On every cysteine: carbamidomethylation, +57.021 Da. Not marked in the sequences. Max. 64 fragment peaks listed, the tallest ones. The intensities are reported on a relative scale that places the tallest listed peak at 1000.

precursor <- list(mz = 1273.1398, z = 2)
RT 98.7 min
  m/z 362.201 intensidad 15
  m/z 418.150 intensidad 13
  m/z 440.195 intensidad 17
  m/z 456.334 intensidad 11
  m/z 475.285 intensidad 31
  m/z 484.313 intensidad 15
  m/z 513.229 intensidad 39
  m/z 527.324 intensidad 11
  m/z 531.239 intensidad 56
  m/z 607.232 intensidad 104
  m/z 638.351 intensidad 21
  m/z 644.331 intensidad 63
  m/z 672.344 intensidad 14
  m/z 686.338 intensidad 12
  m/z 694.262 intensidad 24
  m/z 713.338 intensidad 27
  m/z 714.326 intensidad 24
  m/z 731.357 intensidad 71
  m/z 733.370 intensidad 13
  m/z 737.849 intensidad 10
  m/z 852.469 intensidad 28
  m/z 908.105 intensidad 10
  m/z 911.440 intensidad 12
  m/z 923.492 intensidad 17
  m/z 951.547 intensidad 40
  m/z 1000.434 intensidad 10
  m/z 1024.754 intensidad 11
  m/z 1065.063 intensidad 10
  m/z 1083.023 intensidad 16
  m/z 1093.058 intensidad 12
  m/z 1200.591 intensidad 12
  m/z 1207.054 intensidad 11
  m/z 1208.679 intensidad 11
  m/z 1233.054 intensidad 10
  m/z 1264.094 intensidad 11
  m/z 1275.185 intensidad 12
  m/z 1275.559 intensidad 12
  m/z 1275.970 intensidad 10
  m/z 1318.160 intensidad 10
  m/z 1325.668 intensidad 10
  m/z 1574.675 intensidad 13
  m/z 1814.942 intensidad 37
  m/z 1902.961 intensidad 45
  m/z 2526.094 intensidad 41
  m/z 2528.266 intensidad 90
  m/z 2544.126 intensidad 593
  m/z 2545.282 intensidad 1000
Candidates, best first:
1. DSNTLLSPM[Oxidation]NTFGSLVTLYLGASK | 90%
Modified residues: oxidation on M9 | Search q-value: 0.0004 | Neutral mass: 2544.265 Da | Order not shown by the fragments: D1-T4, P8-F12, G13-L15, T17-L18, G21-K24
Annotated peaks: {"2545.282": "precursor", "731.357": "b7", "644.331": "b6", "531.239": "b5", "951.547": "y9", "513.229": "b5-H2O", "1814.942": "y17", "475.285": "y5", "852.469": "y8", "713.338": "b7-H2O", "714.326": "b7-NH3", "638.351": "y6", "362.201": "y4", "418.150": "b4", "911.440": "b9-CH4SO", "1208.679": "y12"}

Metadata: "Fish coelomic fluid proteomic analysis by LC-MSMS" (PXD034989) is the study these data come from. Proteolytic enzyme: trypsin. For these measurements the instrument was timsTOF Pro.